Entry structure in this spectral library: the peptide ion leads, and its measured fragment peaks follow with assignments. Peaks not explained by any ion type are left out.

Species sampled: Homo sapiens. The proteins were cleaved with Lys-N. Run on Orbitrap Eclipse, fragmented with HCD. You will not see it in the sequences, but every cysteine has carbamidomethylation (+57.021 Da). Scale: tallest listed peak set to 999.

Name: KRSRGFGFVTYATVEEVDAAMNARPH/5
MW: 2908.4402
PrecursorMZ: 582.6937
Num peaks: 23
120.08 489 imm(F)
136.08 539 imm(Y)
253.13 190 y(2)
259.09 186 int. EE
358.16 141 int. VEE
480.26 269 y(4)
491.73 265 y(9)++
509.29 487 b(9)-H2O++
518.29 224 b(9)++
541.26 167 y(10)++
559.82 429 b(10)-H2O++
568.82 484 b(10)++
594.31 382 y(5)
650.35 604 b(11)++
670.30 221 y(12)++
685.87 735 b(12)++
725.35 471 y(6)
727.38 791 b(13)-H2O++
727.88 999 b(13)-NH3++
736.39 401 b(13)++
796.39 305 y(7)
867.43 303 y(8)
982.46 381 y(9)
Est. probability: 0.99

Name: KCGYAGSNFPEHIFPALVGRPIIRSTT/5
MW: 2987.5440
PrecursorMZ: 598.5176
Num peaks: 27
120.08 839 imm(F)
133.04 58 imm(C(cam))
136.08 336 imm(Y)
267.11 70 int. EH
364.16 118 int. PEH
381.12 92 int. CGY
460.95 227 y(13)+++
500.80 201 y(9)++
509.22 179 b(4)
550.33 352 y(10)++
580.25 128 b(5)
593.35 267 y(16)+++
606.87 421 y(11)++
637.27 200 b(6)
642.39 225 y(12)++
642.90 233 y(12)++ M+1
666.27 87 b(12)-NH3++
668.72 501 y(18)+++
674.79 126 b(12)++
690.92 999 y(13)++
717.74 153 y(19)+++
755.75 94 y(20)+++
764.45 480 y(14)++
787.47 96 y(7)
820.99 397 y(15)++
889.53 122 y(16)++
1002.58 227 y(18)++
Est. probability: 0.99